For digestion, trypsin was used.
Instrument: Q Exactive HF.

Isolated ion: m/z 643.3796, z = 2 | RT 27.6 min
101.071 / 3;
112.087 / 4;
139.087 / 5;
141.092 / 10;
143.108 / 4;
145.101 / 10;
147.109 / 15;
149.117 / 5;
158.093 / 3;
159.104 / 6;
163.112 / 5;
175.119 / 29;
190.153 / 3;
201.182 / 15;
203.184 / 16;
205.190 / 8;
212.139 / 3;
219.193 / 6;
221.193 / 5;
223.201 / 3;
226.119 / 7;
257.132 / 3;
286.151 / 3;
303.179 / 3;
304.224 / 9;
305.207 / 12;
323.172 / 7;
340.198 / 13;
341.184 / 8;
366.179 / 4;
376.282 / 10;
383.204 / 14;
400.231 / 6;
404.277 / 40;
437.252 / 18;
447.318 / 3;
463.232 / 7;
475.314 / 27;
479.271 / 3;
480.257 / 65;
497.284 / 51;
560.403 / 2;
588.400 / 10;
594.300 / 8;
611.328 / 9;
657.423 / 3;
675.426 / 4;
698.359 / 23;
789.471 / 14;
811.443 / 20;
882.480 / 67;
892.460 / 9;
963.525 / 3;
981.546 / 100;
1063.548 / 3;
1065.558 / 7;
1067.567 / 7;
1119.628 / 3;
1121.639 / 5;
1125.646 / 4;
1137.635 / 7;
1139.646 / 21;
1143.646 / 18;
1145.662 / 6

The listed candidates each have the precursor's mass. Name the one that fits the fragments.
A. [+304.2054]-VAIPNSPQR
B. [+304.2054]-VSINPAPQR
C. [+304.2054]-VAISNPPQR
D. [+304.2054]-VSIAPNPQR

Option C, [+304.2054]-VAISNPPQR. Count of matched b and y ions: 9 for A, 5 for B, 13 for C and 7 for D.

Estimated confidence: confident, 99%
Explained peaks: [(882.480, "y8"), (480.257, "y4-NH3"), (497.284, "y4"), (404.277, "b1"), (175.119, "y1"), (475.314, "b2"), (698.359, "y6"), (811.443, "y7"), (383.204, "y3-NH3"), (789.471, "b5"), (588.400, "b3"), (376.282, "a1"), (611.328, "y5"), (594.300, "y5-NH3"), (226.119, "int. PQ"), (323.172, "int. PPQ"), (400.231, "y3"), (112.087, "immonium R-NH3"), (675.426, "b4"), (657.423, "b4-H2O"), (447.318, "a2"), (101.071, "immonium Q"), (479.271, "y4-H2O"), (303.179, "y2"), (286.151, "y2-NH3"), (158.093, "y1-NH3"), (560.403, "a3")]